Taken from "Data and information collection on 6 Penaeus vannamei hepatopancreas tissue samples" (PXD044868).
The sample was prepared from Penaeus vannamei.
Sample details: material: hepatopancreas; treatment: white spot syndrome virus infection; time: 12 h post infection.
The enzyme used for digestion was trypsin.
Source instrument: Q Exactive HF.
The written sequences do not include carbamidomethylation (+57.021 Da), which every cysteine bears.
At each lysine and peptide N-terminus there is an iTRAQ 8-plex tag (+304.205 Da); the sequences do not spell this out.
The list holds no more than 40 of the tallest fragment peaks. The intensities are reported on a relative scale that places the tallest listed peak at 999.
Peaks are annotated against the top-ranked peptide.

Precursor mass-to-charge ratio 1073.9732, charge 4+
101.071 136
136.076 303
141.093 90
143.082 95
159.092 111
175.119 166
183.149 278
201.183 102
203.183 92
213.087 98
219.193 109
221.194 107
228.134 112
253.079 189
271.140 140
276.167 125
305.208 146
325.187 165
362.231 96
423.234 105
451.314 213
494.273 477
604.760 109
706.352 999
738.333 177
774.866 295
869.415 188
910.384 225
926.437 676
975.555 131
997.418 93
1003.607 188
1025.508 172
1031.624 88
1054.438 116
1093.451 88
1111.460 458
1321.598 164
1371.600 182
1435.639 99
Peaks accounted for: {"175.119": "y1 +R", "276.167": "y2 +T", "423.234": "y3 +F", "494.273": "y4 +A", "706.352": "y6 +PD", "869.415": "y7 +Y", "926.437": "y8 +G", "1025.508": "y9 +V", "1371.600": "y12 +GCE", "362.231": "b1 +G", "738.333": "b4 +TCN(+0.98)", "910.384": "b6 +GD", "997.418": "b7 +S", "1054.438": "b8 +G", "1111.460": "b9 +G", "1321.598": "b11 +PL", "1435.639": "b12 +N", "1093.451": "b9-H2O", "213.087": "PD internal", "228.134": "LN internal", "325.187": "PLN internal", "136.076": "immonium Y"}
Best match: GTCN(+0.98)GDSGGPLNLNGMTYGITSFGSSAGCEVGYPDAFTR, very likely
Modified residues: deamidation on N4 | Elemental formula: C174[13C]7H274N49[15N]O65S3 | Calculated monoisotopic mass: 4291.9039 Da | Precursor mass error: -9.4 ppm | Protein match: Chymotrypsin BII (P36178) | Position in protein: 217-255